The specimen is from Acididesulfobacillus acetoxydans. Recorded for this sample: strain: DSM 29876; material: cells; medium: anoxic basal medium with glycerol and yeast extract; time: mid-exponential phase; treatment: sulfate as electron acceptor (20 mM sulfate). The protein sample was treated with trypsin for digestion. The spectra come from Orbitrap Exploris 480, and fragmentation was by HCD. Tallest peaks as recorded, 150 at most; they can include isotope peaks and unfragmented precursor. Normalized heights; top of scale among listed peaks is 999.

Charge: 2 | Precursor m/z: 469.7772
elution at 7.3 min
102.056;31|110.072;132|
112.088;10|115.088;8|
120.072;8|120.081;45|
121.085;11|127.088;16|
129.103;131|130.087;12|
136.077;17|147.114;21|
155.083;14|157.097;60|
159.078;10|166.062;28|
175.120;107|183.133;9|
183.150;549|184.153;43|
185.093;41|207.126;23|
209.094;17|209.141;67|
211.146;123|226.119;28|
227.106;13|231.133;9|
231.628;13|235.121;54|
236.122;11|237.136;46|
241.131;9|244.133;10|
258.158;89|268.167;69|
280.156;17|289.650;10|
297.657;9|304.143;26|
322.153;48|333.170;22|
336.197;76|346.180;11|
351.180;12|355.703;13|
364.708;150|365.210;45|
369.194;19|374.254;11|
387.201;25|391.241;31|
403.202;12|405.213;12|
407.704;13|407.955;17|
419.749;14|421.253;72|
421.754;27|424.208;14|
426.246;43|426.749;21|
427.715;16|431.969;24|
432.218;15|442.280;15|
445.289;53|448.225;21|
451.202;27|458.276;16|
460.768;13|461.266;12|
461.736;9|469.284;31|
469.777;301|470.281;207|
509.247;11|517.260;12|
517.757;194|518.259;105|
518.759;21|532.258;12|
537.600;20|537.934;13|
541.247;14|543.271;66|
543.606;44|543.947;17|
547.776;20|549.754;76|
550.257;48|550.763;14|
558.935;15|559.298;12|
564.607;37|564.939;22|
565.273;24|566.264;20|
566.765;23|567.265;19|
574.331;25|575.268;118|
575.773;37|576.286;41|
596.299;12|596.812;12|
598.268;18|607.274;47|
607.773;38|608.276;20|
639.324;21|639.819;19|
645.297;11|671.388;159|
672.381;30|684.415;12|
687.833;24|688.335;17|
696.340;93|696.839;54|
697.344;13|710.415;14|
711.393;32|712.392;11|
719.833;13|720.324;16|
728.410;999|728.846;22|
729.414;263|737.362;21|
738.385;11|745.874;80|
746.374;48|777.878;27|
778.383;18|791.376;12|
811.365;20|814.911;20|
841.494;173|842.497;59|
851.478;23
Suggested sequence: PIGPEAAKR [0.99]
Elemental formula: C41H71N13O12
Monoisotopic mass: 937.5345 Da
Precursor error: +5.7 ppm
Matched intensity: 52%
Cleavages seen: 7 of 8
Source protein: Uncharacterized protein (DEACI_4150, A0A8S0Y0N5)
Fragment annotation: y7 (728.41), a2 (183.15), precursor++ (469.78), y7 iso1 (729.41), precursor++ iso1 (470.28), y8 (841.49), y6 (671.39), y7++ (364.71), b2 (211.15), y1 (175.12), y6++ (336.20), y8++ (421.25), b3 (268.17), y8 iso1 (842.50), y4 (445.29), y7++ iso1 (365.21), a2 iso1 (184.15), E immonium (102.06), y8++ iso1 (421.75), y5 (574.33), internal-PE-H2O (209.09), internal-GP-CO (127.09), internal-GP (155.08), y7-H2O++ (355.70), internal-PE (227.11), precursor-H2O++ (460.77), precursor-H2O++ iso1 (461.27), y3 (374.25), R-NH3 immonium (112.09)